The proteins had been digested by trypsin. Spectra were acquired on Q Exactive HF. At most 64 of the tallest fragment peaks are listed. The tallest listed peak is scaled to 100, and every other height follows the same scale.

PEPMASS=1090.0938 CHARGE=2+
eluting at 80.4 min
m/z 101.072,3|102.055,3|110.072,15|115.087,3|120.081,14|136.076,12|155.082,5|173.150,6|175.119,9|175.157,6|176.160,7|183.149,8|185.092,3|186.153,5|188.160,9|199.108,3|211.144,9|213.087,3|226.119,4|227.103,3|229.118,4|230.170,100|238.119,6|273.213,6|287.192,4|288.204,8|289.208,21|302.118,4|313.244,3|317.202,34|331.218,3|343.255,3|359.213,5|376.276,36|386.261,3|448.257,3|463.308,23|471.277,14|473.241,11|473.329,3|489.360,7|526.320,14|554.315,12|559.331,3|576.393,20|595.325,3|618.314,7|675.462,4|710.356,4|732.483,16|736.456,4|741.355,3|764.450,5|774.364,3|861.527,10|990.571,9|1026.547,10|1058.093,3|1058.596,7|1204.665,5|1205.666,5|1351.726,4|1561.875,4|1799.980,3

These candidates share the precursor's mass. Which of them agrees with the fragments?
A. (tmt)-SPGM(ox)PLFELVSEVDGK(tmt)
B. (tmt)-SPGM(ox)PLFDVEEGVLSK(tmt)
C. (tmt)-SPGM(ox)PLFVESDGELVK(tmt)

(tmt)-SPGM(ox)PLFDVEEGVLSK(tmt) (B).

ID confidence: near certain, 99%
Explained peaks: y1 +K(tmt) = 376.276, y2 +S = 463.308, y3 +L = 576.393, y4 +V = 675.462, y5 +G = 732.483, y6 +E = 861.527, y7 +E = 990.571, y9 +DV = 1204.665, y10 +F = 1351.726, y12 +PL = 1561.875, b1 +(tmt)-S = 317.202, b3 +PG = 471.277, b4 +M(ox) = 618.314, b4-CH4SO = 554.315, b6-CH4SO = 764.450, b8-CH4SO = 1026.547, a1 = 289.208, a2 = 386.261, precursor-CH4SO++ = 1058.093, internal-PGM(ox) = 302.118, internal-PLFD = 473.241, imm E = 102.055, imm F = 120.081, tag ion = 230.170, precursor-CH4SO++ 13C = 1058.596, y9 13C = 1205.666